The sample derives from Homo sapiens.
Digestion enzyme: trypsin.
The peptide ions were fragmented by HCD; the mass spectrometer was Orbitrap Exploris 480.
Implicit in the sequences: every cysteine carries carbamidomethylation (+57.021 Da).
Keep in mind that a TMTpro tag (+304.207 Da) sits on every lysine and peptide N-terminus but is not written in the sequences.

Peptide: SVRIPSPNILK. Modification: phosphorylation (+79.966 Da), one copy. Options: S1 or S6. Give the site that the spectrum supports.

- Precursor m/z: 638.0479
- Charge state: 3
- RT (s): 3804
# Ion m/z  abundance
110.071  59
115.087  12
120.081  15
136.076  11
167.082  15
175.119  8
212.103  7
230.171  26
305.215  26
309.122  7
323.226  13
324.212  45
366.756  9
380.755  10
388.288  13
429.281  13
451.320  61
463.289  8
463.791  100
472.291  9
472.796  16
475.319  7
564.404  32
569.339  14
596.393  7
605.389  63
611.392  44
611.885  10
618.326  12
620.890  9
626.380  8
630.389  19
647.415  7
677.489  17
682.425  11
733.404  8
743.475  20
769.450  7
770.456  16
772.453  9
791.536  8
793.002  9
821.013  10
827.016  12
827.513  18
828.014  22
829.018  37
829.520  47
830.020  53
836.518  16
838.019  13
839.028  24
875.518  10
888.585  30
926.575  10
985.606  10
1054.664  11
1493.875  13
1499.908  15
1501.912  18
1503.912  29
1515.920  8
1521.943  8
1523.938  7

Looking at b3²⁺ at 324.212, b4²⁺ at 380.755 and b5²⁺ at 429.281, the match is with S6, not with S1. The site is S6: SVRIPS[Phospho]PNILK.

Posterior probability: 99%
Annotated peaks:
ion	m/z
tag ion	305.215
b3²⁺	324.212
b4²⁺	380.755
b5²⁺	429.281
y1	451.320
b6-H3PO4²⁺	463.791
y2	564.404
b8-H3PO4²⁺	569.339
prec-H3PO4³⁺	605.389
b8²⁺	618.326
b3-NH3	630.389
b3	647.415
y3	677.489
b10-H3PO4²⁺	682.425
b4-NH3	743.475
y4	791.536
y5	888.585
b6-H3PO4	926.575
y7-H3PO4	1054.664